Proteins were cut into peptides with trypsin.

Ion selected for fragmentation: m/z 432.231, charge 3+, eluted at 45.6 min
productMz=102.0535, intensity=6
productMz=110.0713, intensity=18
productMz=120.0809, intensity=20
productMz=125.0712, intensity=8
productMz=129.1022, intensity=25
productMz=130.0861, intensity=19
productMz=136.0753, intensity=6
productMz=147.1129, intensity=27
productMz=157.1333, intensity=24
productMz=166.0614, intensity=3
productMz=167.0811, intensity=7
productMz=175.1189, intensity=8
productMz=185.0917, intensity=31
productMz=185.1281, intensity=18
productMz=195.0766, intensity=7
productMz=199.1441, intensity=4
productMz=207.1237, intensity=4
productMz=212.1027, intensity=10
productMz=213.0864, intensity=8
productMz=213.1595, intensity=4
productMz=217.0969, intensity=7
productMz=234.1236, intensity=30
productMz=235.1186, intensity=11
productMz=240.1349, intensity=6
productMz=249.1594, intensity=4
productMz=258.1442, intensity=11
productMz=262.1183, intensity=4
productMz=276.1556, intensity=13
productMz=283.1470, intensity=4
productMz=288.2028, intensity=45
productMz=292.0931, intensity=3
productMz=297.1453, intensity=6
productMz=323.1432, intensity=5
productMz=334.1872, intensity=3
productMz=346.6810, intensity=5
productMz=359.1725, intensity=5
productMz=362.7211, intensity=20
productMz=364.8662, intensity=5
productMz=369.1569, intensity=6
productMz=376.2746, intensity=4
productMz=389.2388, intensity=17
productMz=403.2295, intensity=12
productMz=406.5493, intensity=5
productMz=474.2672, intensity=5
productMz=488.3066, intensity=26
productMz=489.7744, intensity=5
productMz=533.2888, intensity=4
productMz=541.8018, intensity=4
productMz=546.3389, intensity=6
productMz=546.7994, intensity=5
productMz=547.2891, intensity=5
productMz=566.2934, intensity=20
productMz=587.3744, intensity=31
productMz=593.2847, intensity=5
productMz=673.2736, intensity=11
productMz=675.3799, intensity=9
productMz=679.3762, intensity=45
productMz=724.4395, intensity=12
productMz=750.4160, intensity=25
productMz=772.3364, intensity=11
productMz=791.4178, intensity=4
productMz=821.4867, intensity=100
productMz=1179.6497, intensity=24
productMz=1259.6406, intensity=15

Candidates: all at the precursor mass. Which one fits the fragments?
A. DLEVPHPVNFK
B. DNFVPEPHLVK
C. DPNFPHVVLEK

Answer: C
Matched b and y ions per candidate: 2 for A, 2 for B and 11 for C.

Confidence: very strong
Fragment annotation: 821.4867 [y7], 587.3744 [y5], 185.0917 [a2], 234.1236 [internal-NF-CO], 147.1129 [y1], 488.3066 [y4], 129.1022 [y1-H2O], 1179.6497 [y10], 362.7211 [y6++], 120.0809 [F immonium], 130.0861 [y1-NH3], 110.0713 [H immonium], 389.2388 [y3], 276.1556 [y2], 724.4395 [y6], 258.1442 [y2-H2O], 235.1186 [internal-PH], 212.1027 [internal-PN], 675.3799 [internal-PHVVLE], 213.0864 [b2], 195.0766 [b2-H2O], 102.0535 [E immonium], 546.3389 [internal-PHVVL], 593.2847 [internal-PNFPH], 359.1725 [internal-PNF], 541.8018 [y9++], 262.1183 [internal-NF], 207.1237 [internal-PH-CO], 199.1441 [internal-VV], 533.2888 [y9-NH3++], 213.1595 [internal-VL], 334.1872 [internal-PHV]